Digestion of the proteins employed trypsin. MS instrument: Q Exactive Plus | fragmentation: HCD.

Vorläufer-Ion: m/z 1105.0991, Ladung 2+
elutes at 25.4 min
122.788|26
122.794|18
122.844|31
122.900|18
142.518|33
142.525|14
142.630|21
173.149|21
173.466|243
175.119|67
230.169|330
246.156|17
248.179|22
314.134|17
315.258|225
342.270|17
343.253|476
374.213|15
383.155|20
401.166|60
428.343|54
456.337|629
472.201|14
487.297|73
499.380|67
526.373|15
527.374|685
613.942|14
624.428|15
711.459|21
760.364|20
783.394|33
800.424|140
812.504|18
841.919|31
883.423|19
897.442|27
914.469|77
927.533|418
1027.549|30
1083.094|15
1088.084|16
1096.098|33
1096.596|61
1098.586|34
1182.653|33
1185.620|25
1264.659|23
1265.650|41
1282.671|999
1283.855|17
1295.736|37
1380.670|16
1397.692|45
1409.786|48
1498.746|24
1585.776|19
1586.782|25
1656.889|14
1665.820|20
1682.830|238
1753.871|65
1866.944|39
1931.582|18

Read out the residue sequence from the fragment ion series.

From precursor m/z 1105.0991 and charge 2+, the neutral mass comes to 2208.184 Da.

Start at 19.018 (water plus a proton) and follow the y series from the C-terminus:
y1 175.119: +156.101 = R
y2 246.156: +71.037 = A
y3 374.213: +128.057 = Q
y4 487.297: +113.084 = L/I
y? 800.424: +313.127 = an open gap
y? 914.469: +114.045 = N
y? 1027.549: +113.080 = L/I
y? 1098.586: +71.037 = A
y? 1185.620: +87.034 = S
y? 1282.671: +97.051 = P
y? 1397.692: +115.021 = D
y? 1498.746: +101.054 = T
y? 1585.776: +87.030 = S
y? 1682.830: +97.054 = P
y? 1753.871: +71.041 = A
y? 1866.944: +113.073 = L/I
Intact peptide (MH+) less the final y ion: 342.25 = L/I with the terminal +229.16

Start at 1.007 (a proton) and follow the b series from the N-terminus:
b1 343.253: +342.246 = L/I with the terminal +229.16
b2 456.337: +113.084 = L/I
b3 527.374: +71.037 = A
b4 624.428: +97.054 = P
b5 711.459: +87.031 = S
b6 812.504: +101.045 = T
b7 927.533: +115.029 = D
b? 1182.653: +255.120 = an open gap
b? 1295.736: +113.083 = L/I
b? 1409.786: +114.050 = N

These steps get as far as [TMT6plex]-LLAPSTDPSALN<gap 313.127>LQAR, leaving the gaps open. I and L are not distinguished.

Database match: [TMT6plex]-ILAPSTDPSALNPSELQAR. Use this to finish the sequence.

The gap of 313.127 is PSE, calculated 313.127.
The whole peptide comes to 2208.195 Da, against 2208.184 measured.

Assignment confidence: high
Peak assignments: 1282.671 y12, 527.374 b3, 456.337 b2, 343.253 b1, 927.533 b7, 230.169 intact tag, 1682.830 y16, 315.258 a1, 800.424 y7, 914.469 y8, 487.297 y4, 175.119 y1, 499.380 a3, 1753.871 y17, 1096.596 precursor-NH3++, 401.166 internal PSTD, 428.343 a2, 1409.786 b12, 1397.692 y13, 1265.650 y12-NH3, 1866.944 y18, 1295.736 b11, 1098.586 y10, 783.394 y7-NH3, 1096.098 precursor-H2O++, 1182.653 b10, 841.919 y16++, 1027.549 y9, 897.442 y8-NH3, 1185.620 y11, 1586.782 y15 isotope, 1498.746 y14, 1264.659 y12-H2O, 711.459 b5, 1585.776 y15, 812.504 b6, 314.134 internal TDP, 246.156 y2, 1380.670 y13-NH3, 624.428 b4, 374.213 y3